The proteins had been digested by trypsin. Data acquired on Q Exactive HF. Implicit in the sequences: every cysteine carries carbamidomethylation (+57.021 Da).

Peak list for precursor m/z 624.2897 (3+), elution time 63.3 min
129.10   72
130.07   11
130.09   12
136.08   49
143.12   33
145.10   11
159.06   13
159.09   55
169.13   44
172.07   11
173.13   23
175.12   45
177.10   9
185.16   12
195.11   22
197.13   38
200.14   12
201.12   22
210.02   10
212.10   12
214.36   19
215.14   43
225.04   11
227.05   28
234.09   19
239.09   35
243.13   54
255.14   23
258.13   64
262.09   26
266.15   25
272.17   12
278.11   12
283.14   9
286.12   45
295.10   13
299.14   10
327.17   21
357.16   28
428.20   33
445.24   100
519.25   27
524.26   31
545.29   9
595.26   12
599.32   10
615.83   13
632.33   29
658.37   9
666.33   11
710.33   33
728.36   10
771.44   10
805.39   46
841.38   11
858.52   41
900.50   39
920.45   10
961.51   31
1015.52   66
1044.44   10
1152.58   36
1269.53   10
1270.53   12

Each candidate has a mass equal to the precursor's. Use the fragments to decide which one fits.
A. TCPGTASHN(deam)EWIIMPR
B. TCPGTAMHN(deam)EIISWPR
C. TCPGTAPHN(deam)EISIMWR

Best fit: B

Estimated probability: 99%
Peak assignments:
y8 1015.52
Imm-W 159.09
y14++ 805.39
y1 175.12
y7 900.50
y9 1152.58
b2 262.09
y2-NH3 255.14
internal-PGTA 327.17
a2 234.09
internal-PGTAMH 595.26
y2 272.17
y12++ 728.36
y6 771.44
y4 545.29
y5 658.37